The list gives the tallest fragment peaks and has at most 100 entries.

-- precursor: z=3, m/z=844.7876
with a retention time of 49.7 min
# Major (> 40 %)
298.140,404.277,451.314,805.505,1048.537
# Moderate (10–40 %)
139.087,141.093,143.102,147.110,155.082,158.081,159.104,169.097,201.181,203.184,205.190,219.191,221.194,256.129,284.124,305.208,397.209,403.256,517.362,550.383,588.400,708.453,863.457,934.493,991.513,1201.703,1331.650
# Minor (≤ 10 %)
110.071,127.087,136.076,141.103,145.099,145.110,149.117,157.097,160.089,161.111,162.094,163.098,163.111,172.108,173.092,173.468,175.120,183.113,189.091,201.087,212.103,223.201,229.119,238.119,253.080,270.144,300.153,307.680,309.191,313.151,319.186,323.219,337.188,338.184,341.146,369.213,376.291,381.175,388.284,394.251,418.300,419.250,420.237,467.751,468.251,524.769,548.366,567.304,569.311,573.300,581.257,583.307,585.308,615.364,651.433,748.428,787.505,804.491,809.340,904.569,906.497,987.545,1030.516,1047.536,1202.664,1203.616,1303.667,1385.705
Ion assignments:
127.087: internal GP-CO
141.103: internal PA-CO
155.082: internal GP
169.097: internal PA
173.092: internal AE-CO
201.087: internal AE
212.103: internal GGP
229.119: internal EV
238.119: internal PGT-H2O
256.129: internal PGT
284.124: internal PGE
298.140: internal EPA
300.153: internal AEV
341.146: internal GPGE
381.175: internal PGEP
394.251: y5-H2O 2+
397.209: internal PAEV
403.256: y5 2+
404.277: b1
451.314: y1
517.362: b2
550.383: y2
581.257: internal PGEPAE
588.400: b3
651.433: y3
708.453: y4
748.428: b4
805.505: y5
863.457: b5
904.569: y6
906.497: a6
934.493: b6
991.513: b7
1030.516: b8-H2O
1048.537: b8
1201.703: y9
1331.650: b11
Peptide: (itraq8)-VLAC(cam)N(deam)AGGPGEPAEVPGTVK(itraq8) [99%]
Molecular formula: C96[13C]14H182N28[15N]2O35S | Precursor mass error: -4.2 ppm | Share of listed intensity explained: 62% | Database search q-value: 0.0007 | Neutral mass: 2531.341 Da | Residues the ladder does not order: P9-E11, P12-E14

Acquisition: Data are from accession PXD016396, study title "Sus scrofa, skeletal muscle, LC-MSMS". The origin of the sample is Sus scrofa domesticus. Sample details: run type: fraction series; strain: Duroc x Landrace x Large White crossbred; material: longissimus dorsi skeletal muscle; multiplexed diets: control (1.31% lysine), lysine deficiency (0.83% lysine), lysine rescue, pooled reference; fraction: 10. The proteins underwent trypsin digestion. Spectra were acquired by HCD fragmentation; the instrument was Orbitrap Fusion.